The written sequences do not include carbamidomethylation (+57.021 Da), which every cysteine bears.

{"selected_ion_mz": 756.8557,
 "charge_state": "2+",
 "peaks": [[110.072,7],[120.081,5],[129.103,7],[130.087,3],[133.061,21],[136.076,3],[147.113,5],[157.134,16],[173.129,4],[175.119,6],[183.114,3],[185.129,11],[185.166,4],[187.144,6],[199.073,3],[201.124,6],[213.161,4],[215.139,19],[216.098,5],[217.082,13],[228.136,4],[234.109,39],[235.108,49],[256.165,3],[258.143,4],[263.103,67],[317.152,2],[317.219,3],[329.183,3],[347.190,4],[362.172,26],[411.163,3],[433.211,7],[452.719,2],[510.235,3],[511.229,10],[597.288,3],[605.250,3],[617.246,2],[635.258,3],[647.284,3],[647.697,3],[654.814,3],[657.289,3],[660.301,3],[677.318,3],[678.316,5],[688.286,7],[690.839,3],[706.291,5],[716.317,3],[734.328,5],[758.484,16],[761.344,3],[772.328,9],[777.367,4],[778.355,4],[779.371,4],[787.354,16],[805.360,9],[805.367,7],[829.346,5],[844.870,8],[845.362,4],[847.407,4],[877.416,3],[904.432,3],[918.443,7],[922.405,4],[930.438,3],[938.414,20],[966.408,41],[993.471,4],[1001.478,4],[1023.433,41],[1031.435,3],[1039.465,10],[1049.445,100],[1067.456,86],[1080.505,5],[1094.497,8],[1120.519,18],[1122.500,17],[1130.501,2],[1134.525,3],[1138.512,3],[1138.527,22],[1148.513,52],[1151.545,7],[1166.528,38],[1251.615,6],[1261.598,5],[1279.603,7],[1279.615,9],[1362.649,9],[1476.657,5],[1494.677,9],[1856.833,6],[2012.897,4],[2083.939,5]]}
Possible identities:
  DFVASHDGHTVITN: 99%
Calculated mass: 1511.7005 Da; Error: -2.4 ppm; Intensity explained: 67%; Specificity: one end was not made by the enzyme
Fragment annotation:
b10-H2O: 1049.45
b10: 1067.46
b2: 263.10
b11-H2O: 1148.51
a2: 235.11
b9: 966.41
y2: 234.11
b11: 1166.53
b3: 362.17
a11: 1138.53
y1: 133.06
a9: 938.41
internal IT: 215.14
y2-NH3: 217.08
a10: 1039.47
b7: 772.33
b13-H2O: 1362.65
y11: 1151.55
b12: 1279.60
imm. H: 110.07
b4: 433.21
internal IT-CO: 187.14
internal TV: 201.12
a12: 1251.62
y2-H2O: 216.10
y10: 1080.51
b12-H2O: 1261.60
b8: 829.35
imm. F: 120.08
internal VI: 213.16
internal VAS: 258.14
internal VI-CO: 185.17
y3: 347.19
internal TV-CO: 173.13
y9: 993.47
y3-H2O: 329.18
b6: 657.29
internal TV-H2O: 183.11
y11-NH3: 1134.53
internal ASHD: 411.16
b13++: 690.84

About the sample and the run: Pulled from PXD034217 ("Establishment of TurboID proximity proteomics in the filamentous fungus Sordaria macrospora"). In terms of species, the sample is from Sordaria macrospora. Recorded for this sample: material: mycelium; medium: Sordaria Westergaard's medium with 50 nM biotin and 40 mg/L arginine; time: 4 days growth; treatment: biotin boost 10 µM, 30 min; extract: biotin affinity purification (Strep-Tactin). Proteolysis: trypsin. The mass spectrometer was Q Exactive HF. These are deconvoluted peaks, so an ion of higher charge, the precursor included, can appear at its 1+ m/z.